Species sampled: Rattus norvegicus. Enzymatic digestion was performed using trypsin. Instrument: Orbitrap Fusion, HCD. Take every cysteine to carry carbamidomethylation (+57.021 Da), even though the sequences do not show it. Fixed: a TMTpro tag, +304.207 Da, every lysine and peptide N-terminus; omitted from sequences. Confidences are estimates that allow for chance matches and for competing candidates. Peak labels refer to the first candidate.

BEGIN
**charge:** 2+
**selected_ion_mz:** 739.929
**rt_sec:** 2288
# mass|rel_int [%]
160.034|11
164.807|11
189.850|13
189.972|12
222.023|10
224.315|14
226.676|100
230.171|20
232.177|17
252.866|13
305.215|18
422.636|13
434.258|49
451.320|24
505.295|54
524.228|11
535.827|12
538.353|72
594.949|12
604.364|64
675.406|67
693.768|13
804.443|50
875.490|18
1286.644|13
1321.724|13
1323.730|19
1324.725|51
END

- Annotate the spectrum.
  - 305.215: intact tag
- 434.258: b1
- 451.320: y1
- 505.295: b2
- 538.353: y2
- 604.364: b3
- 675.406: b4
- 804.443: b5
- 875.490: y5

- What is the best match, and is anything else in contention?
  #1 EAVAEHSK	99%

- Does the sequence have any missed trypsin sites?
  No missed cleavages.

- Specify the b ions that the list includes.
  b1, b2, b3, b4 and b5.

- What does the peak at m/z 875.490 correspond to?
  The annotation at m/z 875.490 is y5, which stands for the last 5 residues (AEHSK), charge 1+.

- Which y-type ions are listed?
  y1, y2 and y5.